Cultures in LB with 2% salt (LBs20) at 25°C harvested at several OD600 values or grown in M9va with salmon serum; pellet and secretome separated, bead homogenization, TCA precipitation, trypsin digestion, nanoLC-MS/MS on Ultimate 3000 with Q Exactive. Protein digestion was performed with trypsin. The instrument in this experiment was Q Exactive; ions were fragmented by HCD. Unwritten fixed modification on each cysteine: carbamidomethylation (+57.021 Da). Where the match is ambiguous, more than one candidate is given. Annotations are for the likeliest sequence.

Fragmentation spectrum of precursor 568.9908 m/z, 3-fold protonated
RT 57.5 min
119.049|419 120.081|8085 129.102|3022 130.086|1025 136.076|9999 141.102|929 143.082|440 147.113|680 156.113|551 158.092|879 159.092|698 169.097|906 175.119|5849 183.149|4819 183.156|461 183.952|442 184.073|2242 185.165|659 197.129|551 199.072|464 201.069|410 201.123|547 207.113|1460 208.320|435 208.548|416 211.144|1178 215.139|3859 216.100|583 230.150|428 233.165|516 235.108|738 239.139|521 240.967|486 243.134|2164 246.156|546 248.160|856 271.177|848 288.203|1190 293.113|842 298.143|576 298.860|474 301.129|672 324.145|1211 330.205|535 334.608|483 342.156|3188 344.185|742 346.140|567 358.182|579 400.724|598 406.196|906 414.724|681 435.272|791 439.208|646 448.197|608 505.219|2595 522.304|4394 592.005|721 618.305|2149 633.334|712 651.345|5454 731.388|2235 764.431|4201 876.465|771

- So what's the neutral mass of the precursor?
  1703.951 Da; that is (m/z − 1.00728) times 3.

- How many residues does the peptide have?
  It contains 14 residues.

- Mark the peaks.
  175.12 [y1] | 288.20 [y2] | 435.27 [y3] | 522.30 [y4] | 651.35 [y5] | 764.43 [y6] | 342.16 [b3] | 505.22 [b4] | 618.31 [b5] | 731.39 [b6] | 414.72 [b7 2+] | 158.09 [y1-NH3] | 271.18 [y2-NH3] | 633.33 [y5-H2O] | 324.15 [b3-H2O] | 183.15 [int. LP-CO] | 207.11 [int. SF-CO] | 211.14 [int. LP] | 215.14 [int. LE-CO] | 235.11 [int. SF] | 243.13 [int. LE] | 301.13 [int. HY] | 448.20 [int. FHY] | 120.08 [immonium F] | 136.08 [immonium Y]

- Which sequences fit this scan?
  GFHYILPILESFLR 99%

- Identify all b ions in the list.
  b3, b4, b5, b6 and b7.

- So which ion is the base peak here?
  At m/z 136.076: immonium Y, corresponding to the immonium ion of tyrosine.

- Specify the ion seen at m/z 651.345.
  m/z 651.345 represents y5, namely the last 5 residues (ESFLR), charge 1+.

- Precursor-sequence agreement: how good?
  The expected m/z is 568.9872, making the error +6.2 ppm.